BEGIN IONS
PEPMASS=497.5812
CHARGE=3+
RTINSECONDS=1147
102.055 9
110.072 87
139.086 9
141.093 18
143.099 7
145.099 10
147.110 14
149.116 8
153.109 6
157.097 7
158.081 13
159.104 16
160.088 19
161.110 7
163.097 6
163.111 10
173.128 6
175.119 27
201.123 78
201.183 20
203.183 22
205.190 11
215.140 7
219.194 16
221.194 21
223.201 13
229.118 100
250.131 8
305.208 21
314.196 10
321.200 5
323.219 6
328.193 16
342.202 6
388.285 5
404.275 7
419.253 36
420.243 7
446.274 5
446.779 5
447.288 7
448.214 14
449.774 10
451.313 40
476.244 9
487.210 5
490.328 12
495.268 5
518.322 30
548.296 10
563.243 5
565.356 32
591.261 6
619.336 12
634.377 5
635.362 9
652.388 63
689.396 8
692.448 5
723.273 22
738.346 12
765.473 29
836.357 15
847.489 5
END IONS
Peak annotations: 110.072 is H immonium; 419.253 is b1; 518.322 is b2; 175.119 is y1; 723.273 is y6; 328.193 is b3++; 836.357 is y7; 448.214 is y4; 490.328 is a2; 102.055 is E immonium; 563.243 is y5; 487.210 is y8++
Putative peptide: (itraq8)-NVHIC(cam)DGSER [confident]
Mods: an iTRAQ 8-plex tag on the N-terminus and carbamidomethylation on C5
Elemental formula: C53[13C]7H99N20[15N]O21S
Matched intensity: 26%
Bond coverage: 7 of 9

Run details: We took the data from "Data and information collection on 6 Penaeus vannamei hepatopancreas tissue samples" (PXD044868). The sample comes from Penaeus vannamei. Experimental condition: material: hepatopancreas; treatment: white spot syndrome virus infection; time: 12 h post infection. Digestion: trypsin. Which instrument? Q Exactive HF.